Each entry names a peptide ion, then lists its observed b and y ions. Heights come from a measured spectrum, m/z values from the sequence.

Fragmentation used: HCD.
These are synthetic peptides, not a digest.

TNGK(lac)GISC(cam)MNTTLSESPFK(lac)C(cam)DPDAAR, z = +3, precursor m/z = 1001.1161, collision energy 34
175.119 748 y1
216.098 128 b2
246.156 62 y2
317.193 510 y3
473.235 121 b4
529.273 999 y5
643.341 57 b6
644.300 142 y6
999.451 82 b18(2+)
1393.625 202 y24(2+)

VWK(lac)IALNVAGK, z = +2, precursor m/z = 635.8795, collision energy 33
147.113 442 y1
204.134 198 y2
275.171 174 y3
286.155 398 b2
374.240 94 y4
486.271 374 b3
488.283 177 y5
601.367 242 y6
672.404 853 y7
785.488 999 y8
985.604 745 y9

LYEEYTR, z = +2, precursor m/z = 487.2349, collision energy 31
175.119 136 y1
276.167 43 y2
277.155 159 b2
284.640 1 y4(2+)
349.161 2 y5(2+)
406.197 18 b3
430.693 35 y6(2+)
439.230 140 y3
535.240 3 b4
568.273 306 y4
697.315 999 y5
698.303 293 b5
799.351 1 b6
860.378 432 y6

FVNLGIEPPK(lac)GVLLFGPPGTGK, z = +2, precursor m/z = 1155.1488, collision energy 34
147.113 64 y1
204.134 58 y2
247.144 333 b2
305.182 35 y3
361.187 749 b3
459.256 174 y5
474.271 117 b4
531.293 148 b5
556.309 999 y6
613.330 739 y7
644.377 103 b6
760.399 324 y8
768.943 307 y15(2+)
773.419 46 b7
873.483 212 y9
986.567 160 y10
1053.585 41 b20(2+)
1085.635 57 y11
1142.657 128 y12
1342.773 52 y13
1439.826 107 y14
1536.878 701 y15
1665.921 75 y16

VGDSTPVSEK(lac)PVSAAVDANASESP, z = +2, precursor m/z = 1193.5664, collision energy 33
116.071 741 y1
203.103 999 y2
272.124 886 b3
1072.516 959 b10
1268.637 333 b12

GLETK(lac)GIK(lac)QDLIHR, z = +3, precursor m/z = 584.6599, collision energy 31
156.593 24 y2(2+)
171.113 999 b2
175.119 525 y1
213.135 30 y3(2+)
269.677 37 y4(2+)
300.155 126 b3
301.163 36 b5(2+)
312.178 573 y2
391.219 11 y6(2+)
401.203 131 b4
425.262 287 y3
491.277 355 y7(2+)
538.346 289 y4
547.819 102 y8(2+)
576.330 625 y9(2+)
601.319 66 b5
653.373 424 y5
664.359 9 b11(2+)
676.388 454 y10(2+)
726.912 299 y11(2+)
771.425 2 b7
781.432 593 y6
791.433 201 y12(2+)
981.548 625 y7
1094.632 87 y8
1151.653 403 y9
1351.769 29 y10